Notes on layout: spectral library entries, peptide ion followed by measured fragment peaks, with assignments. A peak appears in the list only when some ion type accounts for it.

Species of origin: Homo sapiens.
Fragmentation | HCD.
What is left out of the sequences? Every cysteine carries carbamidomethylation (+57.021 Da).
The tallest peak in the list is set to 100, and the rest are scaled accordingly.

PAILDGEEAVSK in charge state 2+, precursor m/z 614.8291
129.103	21 = y1-H2O
130.087	3 = y1-NH3
141.103	35 = a2
147.114	12 = y1
169.098	100 = b2
216.136	3 = y2-H2O
234.147	21 = y2
254.188	3 = a3
282.183	60 = b3
333.215	6 = y3
367.272	9 = a4
395.266	8 = b4
404.251	8 = y4
474.239	3 = y9++
510.296	11 = b5
533.296	7 = y5
719.362	31 = y7
825.398	6 = b8
834.389	68 = y8
896.434	9 = b9
947.472	72 = y9
995.509	2 = b10
1060.557	45 = y10
1131.593	28 = y11
Reliability: 99%

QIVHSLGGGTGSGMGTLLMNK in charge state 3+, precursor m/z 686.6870
110.071	10 = immonium H
129.102	26 = y1-H2O
147.113	11 = y1
214.154	16 = a2
242.150	10 = b2
244.129	11 = y2-NH3
261.155	43 = y2
392.195	47 = y3
416.227	9 = b9-H2O++
466.750	15 = b10-H2O++
495.263	11 = b11-H2O++
505.280	38 = y4
538.778	8 = b12-H2O++
548.285	10 = b5-NH3
567.289	14 = b13-H2O++
618.364	20 = y5
660.379	8 = b6-H2O
678.389	11 = b6
711.845	10 = b16-H2O++
718.390	11 = b7-NH3
719.410	18 = y6
758.422	9 = y7-H2O
775.414	8 = b8-NH3
776.432	100 = y7
832.433	14 = b9-NH3
849.453	18 = b9
907.471	24 = y8
964.492	32 = y9
1051.525	16 = y10
1108.554	19 = y11
1133.564	8 = b13-H2O
1134.558	9 = b13-NH3
1151.573	12 = b13
Reliability: 99%